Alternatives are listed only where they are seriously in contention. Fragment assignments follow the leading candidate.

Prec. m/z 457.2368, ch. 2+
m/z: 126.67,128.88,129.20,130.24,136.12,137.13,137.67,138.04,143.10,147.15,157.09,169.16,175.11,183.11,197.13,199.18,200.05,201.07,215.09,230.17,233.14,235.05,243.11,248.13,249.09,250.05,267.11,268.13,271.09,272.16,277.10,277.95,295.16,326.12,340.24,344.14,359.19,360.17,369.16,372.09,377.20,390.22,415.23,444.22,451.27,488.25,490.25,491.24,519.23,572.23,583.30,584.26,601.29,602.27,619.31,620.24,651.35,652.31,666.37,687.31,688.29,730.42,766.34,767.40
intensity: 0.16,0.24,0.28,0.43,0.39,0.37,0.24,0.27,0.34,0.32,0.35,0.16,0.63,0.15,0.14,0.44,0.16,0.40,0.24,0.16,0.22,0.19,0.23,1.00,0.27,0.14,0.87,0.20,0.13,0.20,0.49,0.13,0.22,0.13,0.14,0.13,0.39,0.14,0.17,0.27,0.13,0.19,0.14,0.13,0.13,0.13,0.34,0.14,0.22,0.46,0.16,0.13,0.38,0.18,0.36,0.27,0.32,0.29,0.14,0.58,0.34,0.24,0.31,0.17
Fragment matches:
147.15	y1 +K
248.13	y2 +T
377.20	y3 +E
490.25	y4 +L
619.31	y5 +E
766.34	y6 +F
295.16	b2 +FF
666.37	b5 +ELE
230.17	y2-H2O
277.10	b2-H2O
519.23	b4-H2O
267.11	a2
491.24	y4 isotope
Best hit: FFELETK
Posterior probability: 99%
Modifications: none; Molecular formula: C44H64N8O13; Monoisotopic mass: 912.4593 Da; Explained intensity: 27%; Cleavages seen: 6 of 6; Protein: protein O-GlcNAc transferase (Tery_4945, Q10V65); Protein's organism: Trichodesmium erythraeum; Precursor neutral mass: 912.459 Da

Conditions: Taxon: Trichodesmium erythraeum IMS101. Sample conditions: strain: IMS101. Cleaved with trypsin. The mass spectrometer used for acquisition was Orbitrap Fusion. MS2 resolution: low (0.5 m/z tolerance).